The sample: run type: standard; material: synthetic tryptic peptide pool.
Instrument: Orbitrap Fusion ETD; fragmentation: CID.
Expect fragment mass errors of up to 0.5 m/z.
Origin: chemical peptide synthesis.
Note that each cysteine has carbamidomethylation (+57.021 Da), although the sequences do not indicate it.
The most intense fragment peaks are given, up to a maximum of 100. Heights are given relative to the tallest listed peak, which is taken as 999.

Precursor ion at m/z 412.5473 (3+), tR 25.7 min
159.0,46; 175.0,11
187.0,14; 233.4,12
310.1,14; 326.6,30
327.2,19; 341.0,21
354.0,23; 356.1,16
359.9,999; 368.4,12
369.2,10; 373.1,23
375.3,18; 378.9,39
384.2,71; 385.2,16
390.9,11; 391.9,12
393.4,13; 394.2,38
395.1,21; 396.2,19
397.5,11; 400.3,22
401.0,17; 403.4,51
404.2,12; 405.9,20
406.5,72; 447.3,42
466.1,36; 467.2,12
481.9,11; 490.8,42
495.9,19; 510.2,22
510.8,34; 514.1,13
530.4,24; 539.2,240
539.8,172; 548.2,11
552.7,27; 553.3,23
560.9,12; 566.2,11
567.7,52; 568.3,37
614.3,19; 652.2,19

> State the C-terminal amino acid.
Arginine, written R.

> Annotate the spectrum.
{"y4": 466.1, "y8^2": 447.3, "y9^2": 490.8, "y10^2": 539.2, "y10^3": 359.9, "y11^2": 567.7, "y4 iso1": 467.2}

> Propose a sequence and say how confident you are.
  TGPSAGLWGPHR	99%

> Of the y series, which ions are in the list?
y4, y8, y9, y10 and y11.